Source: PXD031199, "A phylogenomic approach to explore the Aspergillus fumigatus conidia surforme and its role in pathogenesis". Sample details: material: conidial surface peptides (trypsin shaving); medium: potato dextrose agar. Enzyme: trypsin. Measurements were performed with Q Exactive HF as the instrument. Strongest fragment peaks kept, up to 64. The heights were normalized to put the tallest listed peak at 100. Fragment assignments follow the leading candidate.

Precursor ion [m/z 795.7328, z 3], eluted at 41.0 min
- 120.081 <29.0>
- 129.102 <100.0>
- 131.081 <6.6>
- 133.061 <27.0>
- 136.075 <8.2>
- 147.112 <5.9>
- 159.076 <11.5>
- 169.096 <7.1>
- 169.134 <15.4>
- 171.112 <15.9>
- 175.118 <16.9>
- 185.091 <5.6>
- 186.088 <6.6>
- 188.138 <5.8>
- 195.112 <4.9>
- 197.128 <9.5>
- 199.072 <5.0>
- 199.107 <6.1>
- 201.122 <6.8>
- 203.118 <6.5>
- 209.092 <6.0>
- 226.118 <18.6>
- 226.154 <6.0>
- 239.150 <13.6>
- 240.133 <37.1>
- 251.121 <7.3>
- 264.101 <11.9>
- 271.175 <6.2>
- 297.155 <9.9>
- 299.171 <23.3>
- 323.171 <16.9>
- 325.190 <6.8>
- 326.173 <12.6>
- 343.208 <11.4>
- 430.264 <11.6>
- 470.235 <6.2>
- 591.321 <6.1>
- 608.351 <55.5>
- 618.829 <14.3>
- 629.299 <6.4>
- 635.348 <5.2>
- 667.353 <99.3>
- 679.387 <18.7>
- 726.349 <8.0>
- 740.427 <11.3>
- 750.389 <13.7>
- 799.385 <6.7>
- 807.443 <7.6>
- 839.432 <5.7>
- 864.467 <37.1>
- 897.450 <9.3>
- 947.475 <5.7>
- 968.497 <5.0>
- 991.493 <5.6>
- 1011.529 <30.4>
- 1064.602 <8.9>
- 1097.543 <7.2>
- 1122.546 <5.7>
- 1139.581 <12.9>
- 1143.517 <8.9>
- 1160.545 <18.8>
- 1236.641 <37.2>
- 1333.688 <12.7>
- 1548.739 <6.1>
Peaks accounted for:
120.08  immonium F
133.06  y1
171.11  b2
264.10  y2
271.18  a3
299.17  b3
968.50  b9
1097.54  b10
1143.52  y10-NH3
1160.55  y10
Best match: LGQKPVESEEKPARPAQEFMN 0.90
Modifications: none; Chemical formula: C103H165N29O34S; Calculated monoisotopic mass: 2384.1794 Da; Mass error: -1.2 ppm; Explained intensity: 16%; Precursor neutral mass: 2384.177 Da; Specificity: one end was not made by the enzyme; Order taken from the database: L1-G2, K4-E9, P12-F19